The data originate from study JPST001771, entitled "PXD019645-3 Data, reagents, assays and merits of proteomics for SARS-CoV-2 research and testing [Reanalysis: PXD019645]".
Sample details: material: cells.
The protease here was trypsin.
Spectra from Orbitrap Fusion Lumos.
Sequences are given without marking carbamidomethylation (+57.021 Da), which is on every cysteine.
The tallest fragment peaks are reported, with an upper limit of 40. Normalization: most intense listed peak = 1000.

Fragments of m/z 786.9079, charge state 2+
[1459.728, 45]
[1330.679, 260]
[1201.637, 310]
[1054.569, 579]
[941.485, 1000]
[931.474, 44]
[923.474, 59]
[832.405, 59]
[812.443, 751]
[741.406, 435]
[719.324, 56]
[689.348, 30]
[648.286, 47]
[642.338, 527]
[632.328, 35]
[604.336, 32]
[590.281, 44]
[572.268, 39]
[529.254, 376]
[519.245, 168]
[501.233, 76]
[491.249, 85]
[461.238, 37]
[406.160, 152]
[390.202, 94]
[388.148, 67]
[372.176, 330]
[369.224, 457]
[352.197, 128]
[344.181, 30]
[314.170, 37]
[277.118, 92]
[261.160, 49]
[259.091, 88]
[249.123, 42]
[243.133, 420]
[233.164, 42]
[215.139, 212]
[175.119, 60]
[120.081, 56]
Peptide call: IEEFLEAVLCPPR - 99%
Modifications: only the fixed ones
Chemical formula: C71H113N17O21S
Error: -0.3 ppm
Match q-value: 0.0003
Observed mass: 1571.801 Da
Order not fixed by the main ion series: none
Peaks accounted for:
[1459.728, 45] (y12)
[1330.679, 260] (y11)
[1201.637, 310] (y10)
[1054.569, 579] (y9)
[941.485, 1000] (y8)
[931.474, 44] (b8)
[923.474, 59] (y8-18)
[832.405, 59] (b7)
[812.443, 751] (y7)
[741.406, 435] (y6)
[719.324, 56] (n/a)
[689.348, 30] (n/a)
[648.286, 47] (n/a)
[642.338, 527] (y5)
[632.328, 35] (b5)
[604.336, 32] (a5)
[590.281, 44] (n/a)
[572.268, 39] (n/a)
[529.254, 376] (y4)
[519.245, 168] (b4)
[501.233, 76] (b4-18)
[491.249, 85] (a4)
[461.238, 37] (FLEA internal)
[406.160, 152] (EEF internal)
[390.202, 94] (EFL internal)
[388.148, 67] (EEF-18 internal)
[372.176, 330] (b3)
[369.224, 457] (y3)
[352.197, 128] (y3-17)
[344.181, 30] (a3)
[314.170, 37] (LEA internal)
[277.118, 92] (EF internal)
[261.160, 49] (FL internal)
[259.091, 88] (EE internal)
[249.123, 42] (EF-28 internal)
[243.133, 420] (b2)
[233.164, 42] (FL-28 internal)
[215.139, 212] (a2)
[175.119, 60] (y1)
[120.081, 56] (immonium F)